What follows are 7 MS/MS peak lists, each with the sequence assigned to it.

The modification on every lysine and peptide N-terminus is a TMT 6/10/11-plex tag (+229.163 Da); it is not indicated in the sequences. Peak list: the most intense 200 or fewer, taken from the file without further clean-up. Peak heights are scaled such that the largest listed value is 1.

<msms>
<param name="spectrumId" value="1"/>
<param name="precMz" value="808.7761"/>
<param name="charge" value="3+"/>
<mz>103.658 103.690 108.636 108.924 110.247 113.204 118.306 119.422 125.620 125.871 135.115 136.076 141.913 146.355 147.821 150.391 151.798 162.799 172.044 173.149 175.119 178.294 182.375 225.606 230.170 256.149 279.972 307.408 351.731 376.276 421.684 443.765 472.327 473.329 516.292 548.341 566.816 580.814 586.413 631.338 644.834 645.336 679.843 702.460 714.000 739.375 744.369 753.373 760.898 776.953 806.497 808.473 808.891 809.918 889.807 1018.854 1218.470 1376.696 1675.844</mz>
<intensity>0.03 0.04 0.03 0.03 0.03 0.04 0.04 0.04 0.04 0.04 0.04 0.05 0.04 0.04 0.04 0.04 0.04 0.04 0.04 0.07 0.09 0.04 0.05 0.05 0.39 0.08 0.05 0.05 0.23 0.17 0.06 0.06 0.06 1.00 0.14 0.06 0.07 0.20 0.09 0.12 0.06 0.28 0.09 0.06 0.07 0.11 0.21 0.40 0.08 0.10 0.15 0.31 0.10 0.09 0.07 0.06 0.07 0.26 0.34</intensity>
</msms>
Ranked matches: {"KDAEEEESELGYIPK": "near certain, 99%"}
Explained peaks:
m/z 376.28: y1 +K
m/z 473.33: y2 +P
m/z 586.41: y3 +I
m/z 806.50: y5 +GY
m/z 702.46: b2 +KD
m/z 351.73: b2(2+)
m/z 516.29: b5(2+) +AEE
m/z 580.81: b6(2+) +E
m/z 645.34: b7(2+) +E
m/z 1376.70: b8 +S
m/z 753.37: b9(2+) +E
m/z 1675.84: b11 +LG
m/z 679.84: b8-H2O(2+)
m/z 744.37: b9-H2O(2+)
m/z 136.08: Y immonium
m/z 230.17: intact tag

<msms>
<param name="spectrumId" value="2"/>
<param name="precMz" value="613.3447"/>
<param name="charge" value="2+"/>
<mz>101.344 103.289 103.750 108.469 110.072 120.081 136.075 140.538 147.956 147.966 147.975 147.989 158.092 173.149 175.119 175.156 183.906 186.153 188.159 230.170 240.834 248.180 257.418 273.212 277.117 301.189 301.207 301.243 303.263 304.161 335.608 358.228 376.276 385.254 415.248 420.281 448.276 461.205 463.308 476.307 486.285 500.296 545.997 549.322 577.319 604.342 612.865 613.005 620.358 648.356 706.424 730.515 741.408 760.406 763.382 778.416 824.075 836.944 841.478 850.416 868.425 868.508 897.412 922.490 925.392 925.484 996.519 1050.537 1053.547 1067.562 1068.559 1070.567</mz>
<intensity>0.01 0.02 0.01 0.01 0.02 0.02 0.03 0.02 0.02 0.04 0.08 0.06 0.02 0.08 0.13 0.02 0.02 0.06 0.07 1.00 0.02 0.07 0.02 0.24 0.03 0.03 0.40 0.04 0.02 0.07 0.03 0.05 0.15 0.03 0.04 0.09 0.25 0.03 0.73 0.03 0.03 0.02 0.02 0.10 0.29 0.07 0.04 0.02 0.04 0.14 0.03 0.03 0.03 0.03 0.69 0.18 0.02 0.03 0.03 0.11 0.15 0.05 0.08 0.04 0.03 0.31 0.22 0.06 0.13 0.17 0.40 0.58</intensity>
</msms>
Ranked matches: {"AFEADSK": "near certain, 98%"}
Explained peaks:
m/z 376.28: y1 +K
m/z 463.31: y2 +S
m/z 778.42: y5 +EAD
m/z 925.48: y6 +F
m/z 301.21: b1 +A
m/z 448.28: b2 +F
m/z 577.32: b3 +E
m/z 648.36: b4 +A
m/z 763.38: b5 +D
m/z 850.42: b6 +S
m/z 760.41: y5-H2O
m/z 273.21: a1
m/z 420.28: a2
m/z 549.32: a3
m/z 620.36: a4
m/z 604.34: p-H2O(2+)
m/z 277.12: int(FE)
m/z 120.08: F immonium
m/z 230.17: intact tag

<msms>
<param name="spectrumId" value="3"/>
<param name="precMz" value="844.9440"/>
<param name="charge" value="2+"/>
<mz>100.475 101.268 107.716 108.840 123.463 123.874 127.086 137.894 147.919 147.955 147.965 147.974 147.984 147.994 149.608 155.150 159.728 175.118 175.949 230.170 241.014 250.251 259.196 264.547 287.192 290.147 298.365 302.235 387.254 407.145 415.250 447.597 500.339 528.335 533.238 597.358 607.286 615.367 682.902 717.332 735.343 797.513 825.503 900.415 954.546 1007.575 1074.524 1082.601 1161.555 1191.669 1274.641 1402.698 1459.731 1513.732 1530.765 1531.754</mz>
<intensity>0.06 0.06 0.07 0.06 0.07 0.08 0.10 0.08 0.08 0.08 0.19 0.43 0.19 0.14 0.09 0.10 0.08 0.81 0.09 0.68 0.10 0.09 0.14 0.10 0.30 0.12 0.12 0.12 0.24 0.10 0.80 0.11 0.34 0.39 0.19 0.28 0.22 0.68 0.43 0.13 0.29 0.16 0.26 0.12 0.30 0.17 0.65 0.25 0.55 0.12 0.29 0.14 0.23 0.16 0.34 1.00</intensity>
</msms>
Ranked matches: {"GQISPIEQGPYDR": "near certain, 99%"}
Explained peaks:
m/z 175.12: y1 +R
m/z 290.15: y2 +D
m/z 607.29: y5 +GPY
m/z 735.34: y6 +Q
m/z 1074.52: y9 +PIE
m/z 1161.56: y10 +S
m/z 1274.64: y11 +I
m/z 1402.70: y12 +Q
m/z 287.19: b1 +G
m/z 415.25: b2 +Q
m/z 528.34: b3 +I
m/z 615.37: b4 +S
m/z 825.50: b6 +PI
m/z 954.55: b7 +E
m/z 1082.60: b8 +Q
m/z 533.24: y4-NH3
m/z 717.33: y6-H2O
m/z 597.36: b4-H2O
m/z 259.20: a1
m/z 387.25: a2
m/z 500.34: a3
m/z 797.51: a6
m/z 230.17: intact tag

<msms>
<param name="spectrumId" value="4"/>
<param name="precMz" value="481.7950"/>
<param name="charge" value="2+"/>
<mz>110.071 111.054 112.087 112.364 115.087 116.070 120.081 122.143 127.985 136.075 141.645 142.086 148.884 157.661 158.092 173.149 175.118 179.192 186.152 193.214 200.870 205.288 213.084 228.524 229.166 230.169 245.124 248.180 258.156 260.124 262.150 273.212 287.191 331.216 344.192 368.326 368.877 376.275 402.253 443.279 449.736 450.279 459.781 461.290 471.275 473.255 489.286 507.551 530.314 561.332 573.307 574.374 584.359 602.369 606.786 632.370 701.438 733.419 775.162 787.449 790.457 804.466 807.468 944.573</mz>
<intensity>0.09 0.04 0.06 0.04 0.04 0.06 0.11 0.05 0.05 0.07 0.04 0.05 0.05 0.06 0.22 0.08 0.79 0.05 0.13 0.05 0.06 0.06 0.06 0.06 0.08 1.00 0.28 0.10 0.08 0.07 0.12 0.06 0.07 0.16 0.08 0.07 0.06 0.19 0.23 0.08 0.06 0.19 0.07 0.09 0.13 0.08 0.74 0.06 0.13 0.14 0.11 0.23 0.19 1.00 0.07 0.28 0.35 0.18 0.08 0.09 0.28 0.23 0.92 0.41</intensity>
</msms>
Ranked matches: {"TASLVSR": "very likely, 95%"}
Explained peaks:
m/z 175.12: y1 +R
m/z 262.15: y2 +S
m/z 561.33: y5 +SLV
m/z 632.37: y6 +A
m/z 331.22: b1 +T
m/z 402.25: b2 +A
m/z 489.29: b3 +S
m/z 602.37: b4 +L
m/z 701.44: b5 +V
m/z 158.09: y1-NH3
m/z 245.12: y2-NH3
m/z 344.19: y3-NH3
m/z 471.28: b3-H2O
m/z 584.36: b4-H2O
m/z 461.29: a3
m/z 574.37: a4
m/z 112.09: R-NH3 immonium
m/z 230.17: intact tag

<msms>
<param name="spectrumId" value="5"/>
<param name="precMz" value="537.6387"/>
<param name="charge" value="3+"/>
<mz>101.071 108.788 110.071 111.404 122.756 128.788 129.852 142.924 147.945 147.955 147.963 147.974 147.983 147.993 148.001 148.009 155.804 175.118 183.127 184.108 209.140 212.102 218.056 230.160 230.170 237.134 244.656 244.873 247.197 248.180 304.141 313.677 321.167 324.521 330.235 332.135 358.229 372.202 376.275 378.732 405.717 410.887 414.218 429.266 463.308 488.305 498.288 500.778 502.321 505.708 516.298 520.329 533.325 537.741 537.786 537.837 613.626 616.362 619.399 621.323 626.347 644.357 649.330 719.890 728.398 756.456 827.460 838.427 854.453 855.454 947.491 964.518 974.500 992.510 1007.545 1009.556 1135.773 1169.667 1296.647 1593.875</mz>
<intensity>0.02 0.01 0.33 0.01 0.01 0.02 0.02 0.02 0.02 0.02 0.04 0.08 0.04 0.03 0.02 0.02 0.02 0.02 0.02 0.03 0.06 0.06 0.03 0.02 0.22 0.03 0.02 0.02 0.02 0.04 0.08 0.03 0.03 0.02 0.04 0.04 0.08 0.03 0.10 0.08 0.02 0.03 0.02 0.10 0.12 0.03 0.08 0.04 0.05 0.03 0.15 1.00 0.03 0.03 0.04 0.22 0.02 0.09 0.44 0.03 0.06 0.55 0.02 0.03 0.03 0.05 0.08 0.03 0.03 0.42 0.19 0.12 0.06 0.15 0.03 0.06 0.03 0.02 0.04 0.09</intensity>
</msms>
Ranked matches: {"QASQPNHVGSK": "near certain, 99%"}
Explained peaks:
m/z 376.28: y1 +K
m/z 463.31: y2 +S
m/z 520.33: y3 +G
m/z 619.40: y4 +V
m/z 756.46: y5 +H
m/z 378.73: y5(2+)
m/z 358.23: b1 +Q
m/z 429.27: b2 +A
m/z 516.30: b3 +S
m/z 644.36: b4 +Q
m/z 855.45: b6 +PN
m/z 992.51: b7 +H
m/z 502.32: y3-H2O
m/z 498.29: b3-H2O
m/z 626.35: b4-H2O
m/z 838.43: b6-NH3
m/z 974.50: b7-H2O
m/z 330.24: a1
m/z 488.31: a3
m/z 616.36: a4
m/z 827.46: a6
m/z 964.52: a7
m/z 184.11: int(PN-CO)
m/z 209.14: int(HV-CO)
m/z 212.10: int(PN)
m/z 237.13: int(HV)
m/z 101.07: Q immonium
m/z 110.07: H immonium
m/z 230.17: intact tag

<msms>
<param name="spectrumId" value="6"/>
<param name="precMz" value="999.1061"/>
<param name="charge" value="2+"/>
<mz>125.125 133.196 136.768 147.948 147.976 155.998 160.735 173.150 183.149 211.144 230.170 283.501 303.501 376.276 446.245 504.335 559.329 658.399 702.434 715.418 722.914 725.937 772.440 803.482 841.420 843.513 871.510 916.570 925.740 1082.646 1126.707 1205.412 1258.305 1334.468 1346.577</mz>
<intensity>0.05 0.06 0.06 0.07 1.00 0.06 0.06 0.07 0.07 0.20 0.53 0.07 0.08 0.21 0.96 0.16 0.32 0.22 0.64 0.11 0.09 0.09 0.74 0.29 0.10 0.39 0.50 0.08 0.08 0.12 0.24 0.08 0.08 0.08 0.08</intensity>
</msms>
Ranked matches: {"TDIVGGVPIITPTQK": "near certain, 99%"}
Explained peaks:
m/z 376.28: y1 +K
m/z 504.34: y2 +Q
m/z 702.43: y4 +PT
m/z 803.48: y5 +T
m/z 916.57: y6 +I
m/z 1126.71: y8 +PI
m/z 446.25: b2 +TD
m/z 559.33: b3 +I
m/z 658.40: b4 +V
m/z 715.42: b5 +G
m/z 772.44: b6 +G
m/z 871.51: b7 +V
m/z 843.51: a7
m/z 183.15: int(PI-CO)
m/z 211.14: int(PI)
m/z 230.17: intact tag

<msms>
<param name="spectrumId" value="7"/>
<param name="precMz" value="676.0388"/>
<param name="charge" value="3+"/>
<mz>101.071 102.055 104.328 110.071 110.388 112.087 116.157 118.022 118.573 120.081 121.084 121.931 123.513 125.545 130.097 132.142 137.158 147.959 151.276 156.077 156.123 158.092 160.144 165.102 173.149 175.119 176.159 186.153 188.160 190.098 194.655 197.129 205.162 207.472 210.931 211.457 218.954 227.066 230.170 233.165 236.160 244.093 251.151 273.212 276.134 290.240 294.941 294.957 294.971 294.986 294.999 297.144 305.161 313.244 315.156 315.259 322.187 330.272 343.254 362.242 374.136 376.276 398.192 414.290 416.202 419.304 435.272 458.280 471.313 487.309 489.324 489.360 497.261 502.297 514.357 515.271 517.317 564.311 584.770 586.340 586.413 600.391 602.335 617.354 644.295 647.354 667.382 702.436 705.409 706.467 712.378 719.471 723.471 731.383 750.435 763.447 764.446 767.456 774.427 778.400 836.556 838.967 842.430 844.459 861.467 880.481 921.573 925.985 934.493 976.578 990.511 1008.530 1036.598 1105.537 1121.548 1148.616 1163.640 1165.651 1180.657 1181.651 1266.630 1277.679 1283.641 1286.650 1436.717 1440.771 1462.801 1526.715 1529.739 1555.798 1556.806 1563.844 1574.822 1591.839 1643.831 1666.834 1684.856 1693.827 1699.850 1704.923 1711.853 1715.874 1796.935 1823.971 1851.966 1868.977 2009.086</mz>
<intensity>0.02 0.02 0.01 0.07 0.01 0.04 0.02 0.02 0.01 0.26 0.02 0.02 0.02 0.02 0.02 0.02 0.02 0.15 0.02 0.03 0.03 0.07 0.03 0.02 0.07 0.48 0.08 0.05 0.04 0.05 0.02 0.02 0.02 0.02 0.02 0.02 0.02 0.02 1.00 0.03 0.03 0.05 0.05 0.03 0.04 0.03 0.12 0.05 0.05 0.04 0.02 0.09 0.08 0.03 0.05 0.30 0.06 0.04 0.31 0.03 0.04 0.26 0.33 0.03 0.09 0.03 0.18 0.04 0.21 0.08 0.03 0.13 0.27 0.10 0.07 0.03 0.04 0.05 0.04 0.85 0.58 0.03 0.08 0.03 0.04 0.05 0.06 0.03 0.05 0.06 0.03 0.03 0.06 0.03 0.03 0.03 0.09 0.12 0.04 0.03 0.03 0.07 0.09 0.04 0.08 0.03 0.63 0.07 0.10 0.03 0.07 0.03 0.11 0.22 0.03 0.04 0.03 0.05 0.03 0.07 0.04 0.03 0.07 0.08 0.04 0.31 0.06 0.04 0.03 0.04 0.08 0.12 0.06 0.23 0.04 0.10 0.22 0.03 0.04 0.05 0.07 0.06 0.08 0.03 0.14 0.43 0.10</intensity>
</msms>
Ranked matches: {"IQDFQEDKELFR": "near certain, 99%"}
Explained peaks:
m/z 175.12: y1 +R
m/z 322.19: y2 +F
m/z 435.27: y3 +L
m/z 564.31: y4 +E
m/z 921.57: y5 +K
m/z 1036.60: y6 +D
m/z 1165.65: y7 +E
m/z 647.35: y8(2+) +Q
m/z 1440.77: y9 +F
m/z 1555.80: y10 +D
m/z 778.40: y10(2+)
m/z 842.43: y11(2+) +Q
m/z 343.25: b1 +I
m/z 471.31: b2 +Q
m/z 586.34: b3 +D
m/z 861.47: b5 +FQ
m/z 990.51: b6 +E
m/z 1105.54: b7 +D
m/z 1462.80: b8 +K
m/z 1591.84: b9 +E
m/z 1704.92: b10 +L
m/z 158.09: y1-NH3
m/z 305.16: y2-NH3
m/z 1148.62: y7-NH3
m/z 712.38: y9-NH3(2+)
m/z 1666.83: y11-NH3
m/z 1574.82: b9-NH3
m/z 844.46: b10-NH3(2+)
m/z 315.26: a1
m/z 1563.84: a9
m/z 244.09: int(QD)
m/z 276.13: int(FQ)
m/z 487.31: int(KE)
m/z 600.39: int(KEL)
m/z 602.34: int(EDK)
m/z 101.07: Q immonium
m/z 102.06: E immonium
m/z 112.09: R-NH3 immonium
m/z 120.08: F immonium
m/z 230.17: intact tag
m/z 121.08: F immonium isotope

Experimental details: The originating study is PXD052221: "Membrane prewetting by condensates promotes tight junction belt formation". The sample comes from Canis lupus familiaris. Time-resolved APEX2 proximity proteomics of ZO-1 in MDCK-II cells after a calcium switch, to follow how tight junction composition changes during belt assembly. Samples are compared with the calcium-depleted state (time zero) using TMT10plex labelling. The peptides result from digestion with trypsin. Data acquired on Orbitrap Fusion Lumos.